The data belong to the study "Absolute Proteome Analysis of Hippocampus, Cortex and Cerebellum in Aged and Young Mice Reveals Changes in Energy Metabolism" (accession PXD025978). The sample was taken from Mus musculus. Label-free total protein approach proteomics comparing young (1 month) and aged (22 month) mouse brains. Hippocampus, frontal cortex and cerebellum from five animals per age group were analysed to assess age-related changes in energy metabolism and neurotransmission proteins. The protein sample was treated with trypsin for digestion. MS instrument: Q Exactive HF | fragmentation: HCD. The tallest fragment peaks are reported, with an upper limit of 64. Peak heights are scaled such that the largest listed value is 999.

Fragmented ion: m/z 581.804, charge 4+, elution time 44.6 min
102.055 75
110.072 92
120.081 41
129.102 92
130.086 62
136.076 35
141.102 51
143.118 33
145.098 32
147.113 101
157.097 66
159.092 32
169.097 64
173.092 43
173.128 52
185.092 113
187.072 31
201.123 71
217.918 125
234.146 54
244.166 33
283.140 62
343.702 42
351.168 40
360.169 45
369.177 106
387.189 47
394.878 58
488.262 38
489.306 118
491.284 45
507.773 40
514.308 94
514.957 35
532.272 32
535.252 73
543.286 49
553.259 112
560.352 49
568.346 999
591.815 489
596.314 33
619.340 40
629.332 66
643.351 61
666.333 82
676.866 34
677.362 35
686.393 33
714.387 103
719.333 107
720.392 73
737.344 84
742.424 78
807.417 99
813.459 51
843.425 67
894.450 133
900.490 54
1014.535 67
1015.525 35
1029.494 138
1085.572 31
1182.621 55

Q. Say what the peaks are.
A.
147.113	y1
244.166	y2
514.308	y4
629.332	y5
742.424	y6
813.459	y7
900.490	y8
1014.535	y9
507.773	y9 2+
1085.572	y10
543.286	y10 2+
1182.621	y11
591.815	y11 2+
394.878	y11 3+
676.866	y13 2+
173.092	b2
643.351	b6
714.387	b7
843.425	b8
1029.494	b10
129.102	y1-H2O
130.086	y1-NH3
145.098	a2
686.393	a7
283.140	int(PAN)
387.189	int(SALD)
102.055	imm(E)
677.362	y13 2+ isotope

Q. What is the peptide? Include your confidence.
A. ATLRNSAEEGLPANSALDNRPK (99%)

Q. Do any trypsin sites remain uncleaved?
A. No cut occurred after R4, so the count is 1.

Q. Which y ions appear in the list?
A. y1, y2, y4, y5, y6, y7, y8, y9, y10, y11 and y13.

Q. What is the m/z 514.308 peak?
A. The ion at m/z 514.308 is y4, corresponding to the last 4 residues (NRPK), charge 1+.